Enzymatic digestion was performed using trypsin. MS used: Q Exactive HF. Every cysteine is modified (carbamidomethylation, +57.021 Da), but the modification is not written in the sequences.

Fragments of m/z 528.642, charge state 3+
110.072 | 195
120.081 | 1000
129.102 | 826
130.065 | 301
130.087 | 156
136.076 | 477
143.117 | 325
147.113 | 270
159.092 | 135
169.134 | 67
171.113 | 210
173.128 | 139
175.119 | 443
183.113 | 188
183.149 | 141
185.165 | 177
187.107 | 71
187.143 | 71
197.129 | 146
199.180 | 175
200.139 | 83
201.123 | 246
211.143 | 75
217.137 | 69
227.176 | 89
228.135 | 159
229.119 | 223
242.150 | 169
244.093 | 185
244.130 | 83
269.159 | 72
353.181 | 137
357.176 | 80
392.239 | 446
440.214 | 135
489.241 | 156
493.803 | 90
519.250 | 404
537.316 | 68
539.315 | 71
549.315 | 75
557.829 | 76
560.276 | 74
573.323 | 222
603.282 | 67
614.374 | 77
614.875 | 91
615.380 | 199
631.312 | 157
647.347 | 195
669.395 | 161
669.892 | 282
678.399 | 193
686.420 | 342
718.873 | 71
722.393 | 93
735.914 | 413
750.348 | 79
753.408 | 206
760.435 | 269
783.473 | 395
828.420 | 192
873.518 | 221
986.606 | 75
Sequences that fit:
- LDQLQLLIKGSAER (0.99)
Modified residues: none; Intensity explained: 28%; Backbone bonds with an ion: 10 of 13; Observed mass: 1582.904 Da; Stretches of unproven order: G10-E13
Fragment ions: 175.119 y1, 201.123 a2, 229.119 b2, 357.176 b3, 493.803 y9²⁺, 519.250 y5, 549.315 y10-NH3²⁺, 557.829 y10²⁺, 614.374 y11²⁺, 614.875 y11²⁺ isotope, 647.347 y6, 669.395 y12-H2O²⁺, 669.892 y12-NH3²⁺, 678.399 y12²⁺, 735.914 y13²⁺, 760.435 y7, 873.518 y8, 986.606 y9